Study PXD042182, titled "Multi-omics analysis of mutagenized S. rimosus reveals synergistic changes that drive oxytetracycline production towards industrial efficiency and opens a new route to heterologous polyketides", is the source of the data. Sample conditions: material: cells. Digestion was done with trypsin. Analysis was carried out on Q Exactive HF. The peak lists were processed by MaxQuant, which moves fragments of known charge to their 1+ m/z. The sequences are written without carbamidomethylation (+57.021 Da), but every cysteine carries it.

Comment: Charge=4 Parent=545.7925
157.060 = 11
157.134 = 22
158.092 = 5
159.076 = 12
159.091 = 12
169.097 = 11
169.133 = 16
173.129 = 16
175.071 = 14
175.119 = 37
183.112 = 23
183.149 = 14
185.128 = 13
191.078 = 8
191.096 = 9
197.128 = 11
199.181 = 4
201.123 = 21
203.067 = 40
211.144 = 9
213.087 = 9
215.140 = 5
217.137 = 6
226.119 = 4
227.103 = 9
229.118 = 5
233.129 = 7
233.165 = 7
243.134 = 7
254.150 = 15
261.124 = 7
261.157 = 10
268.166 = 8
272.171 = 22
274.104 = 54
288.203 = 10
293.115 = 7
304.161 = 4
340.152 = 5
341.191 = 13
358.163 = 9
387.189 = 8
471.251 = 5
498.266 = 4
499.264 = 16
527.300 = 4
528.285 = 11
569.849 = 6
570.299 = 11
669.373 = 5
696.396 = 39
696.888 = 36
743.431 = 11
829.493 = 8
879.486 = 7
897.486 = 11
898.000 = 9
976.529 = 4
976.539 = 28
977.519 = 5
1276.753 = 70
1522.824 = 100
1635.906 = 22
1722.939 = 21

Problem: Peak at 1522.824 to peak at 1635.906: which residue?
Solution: Between the peaks lies a gap of 113.082, matching leucine or isoleucine (L/I), for which the residue mass is 113.084.

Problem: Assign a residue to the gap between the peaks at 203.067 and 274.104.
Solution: Between the peaks lies a gap of 71.037, matching alanine (A), for which the residue mass is 71.037.

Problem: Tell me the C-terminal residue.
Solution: K, lysine.

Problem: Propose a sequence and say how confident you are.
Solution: SDALASLMDGLRPIAVAGTHGK - confident

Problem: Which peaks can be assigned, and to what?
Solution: 341.19: y3, 499.26: y5, 570.30: y6, 669.37: y7, 1276.75: y13, 696.40: y14++, 1522.82: y15, 1635.91: y16, 1722.94: y17, 897.49: y18++, 203.07: b2, 274.10: b3, 387.19: b4, 175.07: a2, 157.13: internal AL-CO, 159.08: internal AS, 173.13: internal SL-CO, 183.11: internal SL-H2O, 183.15: internal PI-CO, 185.13: internal AL, 201.12: internal SL, 211.14: internal PI

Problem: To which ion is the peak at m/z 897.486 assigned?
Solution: For m/z 897.486, the assignment is y18++: the last 18 residues (ASLMDGLRPIAVAGTHGK), charge 2+.

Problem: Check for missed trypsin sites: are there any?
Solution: No, none.

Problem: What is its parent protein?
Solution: UDP-N-acetylmuramate--L-alanine ligase (murC, A0ABY3YWV4), residues 102 to 123.

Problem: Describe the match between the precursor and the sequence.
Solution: The error is -0.5 ppm relative to the theoretical m/z of 545.7928.